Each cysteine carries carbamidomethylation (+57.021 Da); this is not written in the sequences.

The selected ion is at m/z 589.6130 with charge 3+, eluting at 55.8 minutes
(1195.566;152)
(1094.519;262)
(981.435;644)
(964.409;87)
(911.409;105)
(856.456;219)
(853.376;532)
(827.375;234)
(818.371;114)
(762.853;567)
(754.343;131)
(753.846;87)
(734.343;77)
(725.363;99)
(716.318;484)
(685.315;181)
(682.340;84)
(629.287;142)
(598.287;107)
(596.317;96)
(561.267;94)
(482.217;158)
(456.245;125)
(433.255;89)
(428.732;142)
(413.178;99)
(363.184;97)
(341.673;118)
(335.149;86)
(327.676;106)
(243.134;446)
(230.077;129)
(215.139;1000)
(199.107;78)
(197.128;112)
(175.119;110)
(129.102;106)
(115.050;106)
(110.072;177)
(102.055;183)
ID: LEGGNTTIQHSFFCR
Estimated confidence: 0.99
Monoisotopic mass: 1765.8206 Da
Precursor mass error: -1.9 ppm
Intensity explained: 75%
Cleavages seen: 12 of 14
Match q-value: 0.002
Fragment assignments:
(1195.566;152) y_9
(1094.519;262) y_8
(981.435;644) y_7
(964.409;87) y_7-NH3
(911.409;105) unassigned
(856.456;219) unassigned
(853.376;532) y_6
(827.375;234) y_14^2
(818.371;114) y_14-H2O^2
(762.853;567) y_13^2
(754.343;131) y_13-NH3^2
(753.846;87) y_13-H2O^2
(734.343;77) y_12^2
(725.363;99) unassigned
(716.318;484) y_5
(685.315;181) unassigned
(682.340;84) unassigned
(629.287;142) y_4
(598.287;107) y_9^2
(596.317;96) unassigned
(561.267;94) b_11-NH3^2
(482.217;158) y_3
(456.245;125) unassigned
(433.255;89) unassigned
(428.732;142) unassigned
(413.178;99) unassigned
(363.184;97) unassigned
(341.673;118) unassigned
(335.149;86) y_2
(327.676;106) unassigned
(243.134;446) b_2
(230.077;129) unassigned
(215.139;1000) a_2
(199.107;78) unassigned
(197.128;112) unassigned
(175.119;110) y_1
(129.102;106) unassigned
(115.050;106) int. GG
(110.072;177) H immonium
(102.055;183) E immonium

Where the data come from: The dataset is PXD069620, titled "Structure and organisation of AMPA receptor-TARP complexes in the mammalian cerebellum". The sample analysed here came from Sus scrofa domesticus. Experimental condition: material: cerebellar synaptosome AMPA receptor complexes; treatment: GluA4 nanobody (Nb74) pull-down. Enzyme used for proteolysis: trypsin. Instrument: Q Exactive Plus (fragmentation by HCD).